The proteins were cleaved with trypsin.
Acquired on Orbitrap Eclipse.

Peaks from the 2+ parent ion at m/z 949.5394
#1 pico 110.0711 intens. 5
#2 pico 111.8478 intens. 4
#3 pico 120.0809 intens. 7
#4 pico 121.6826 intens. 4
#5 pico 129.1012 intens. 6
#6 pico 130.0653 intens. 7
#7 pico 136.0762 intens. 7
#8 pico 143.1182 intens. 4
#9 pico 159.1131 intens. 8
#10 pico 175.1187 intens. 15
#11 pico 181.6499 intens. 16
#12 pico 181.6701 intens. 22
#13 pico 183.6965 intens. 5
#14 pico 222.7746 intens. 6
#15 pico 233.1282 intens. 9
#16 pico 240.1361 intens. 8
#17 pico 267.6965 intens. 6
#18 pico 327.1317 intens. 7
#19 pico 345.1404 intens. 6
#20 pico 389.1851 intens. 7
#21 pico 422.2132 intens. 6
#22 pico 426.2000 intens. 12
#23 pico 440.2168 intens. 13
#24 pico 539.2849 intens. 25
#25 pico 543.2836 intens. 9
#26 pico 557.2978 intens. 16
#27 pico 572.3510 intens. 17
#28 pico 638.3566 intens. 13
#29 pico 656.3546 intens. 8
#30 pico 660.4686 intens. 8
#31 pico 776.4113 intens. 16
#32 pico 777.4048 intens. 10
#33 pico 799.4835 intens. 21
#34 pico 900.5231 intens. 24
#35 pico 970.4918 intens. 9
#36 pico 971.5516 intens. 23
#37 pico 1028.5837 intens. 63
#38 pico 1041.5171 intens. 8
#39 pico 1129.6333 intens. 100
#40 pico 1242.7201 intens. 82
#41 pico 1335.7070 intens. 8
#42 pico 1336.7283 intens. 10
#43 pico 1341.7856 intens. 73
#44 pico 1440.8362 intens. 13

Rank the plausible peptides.
1. LADGTVVITGATGAVGGVLAR	99%

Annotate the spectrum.
m/z 1129.63: y13+
m/z 1242.72: y14+
m/z 1341.79: y15+
m/z 1028.58: y12+
m/z 539.28: b6-H2O+
m/z 900.52: y10+
m/z 971.55: y11+
m/z 799.48: y9+
m/z 572.35: y6+
m/z 557.30: b6+
m/z 175.12: y1+
m/z 1440.84: y16+
m/z 440.22: b5-H2O+
m/z 638.36: b7-H2O+
m/z 656.35: b7+
m/z 345.14: ADGT internal